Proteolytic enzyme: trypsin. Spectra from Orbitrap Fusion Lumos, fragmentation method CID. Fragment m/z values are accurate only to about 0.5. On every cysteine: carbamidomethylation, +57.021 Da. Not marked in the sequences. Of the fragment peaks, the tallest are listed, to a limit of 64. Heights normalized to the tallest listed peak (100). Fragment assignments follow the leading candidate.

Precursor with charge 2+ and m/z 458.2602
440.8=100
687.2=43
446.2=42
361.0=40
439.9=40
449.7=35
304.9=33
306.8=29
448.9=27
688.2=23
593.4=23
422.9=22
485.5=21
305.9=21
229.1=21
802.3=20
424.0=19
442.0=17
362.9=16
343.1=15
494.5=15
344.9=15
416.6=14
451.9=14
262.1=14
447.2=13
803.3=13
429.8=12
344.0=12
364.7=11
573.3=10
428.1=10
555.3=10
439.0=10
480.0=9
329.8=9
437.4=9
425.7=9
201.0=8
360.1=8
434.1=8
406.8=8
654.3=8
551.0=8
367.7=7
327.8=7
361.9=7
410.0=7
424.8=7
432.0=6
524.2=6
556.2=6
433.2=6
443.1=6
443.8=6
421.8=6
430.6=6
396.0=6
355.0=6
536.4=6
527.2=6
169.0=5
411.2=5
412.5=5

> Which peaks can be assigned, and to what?
| m/z | ion |
|---|---|
| 201.0 | a2 |
| 229.1 | b2 |
| 262.1 | y2 |
| 343.1 | b3 |
| 361.0 | y3 |
| 361.9 | y3 isotope |
| 527.2 | a5 |
| 555.3 | b5 |
| 573.3 | y5 |
| 654.3 | b6 |
| 687.2 | y6 |
| 688.2 | y6 isotope |
| 802.3 | y7 |
| 803.3 | y7 isotope |

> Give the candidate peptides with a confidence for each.
IDNIVVDK
Probability correct: 0.95

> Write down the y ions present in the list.
y2, y3, y5, y6 and y7.

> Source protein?
Uncharacterized protein (PIBRA_LOCUS6753, A0A9P0TJU5, Pieris brassicae), residues 460 to 467; it is shared, with other genes numbering 1.

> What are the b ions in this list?
b2, b3, b5 and b6.

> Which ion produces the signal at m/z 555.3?
The identity of the m/z 555.3 peak is b5: the first 5 residues (IDNIV), charge 1+.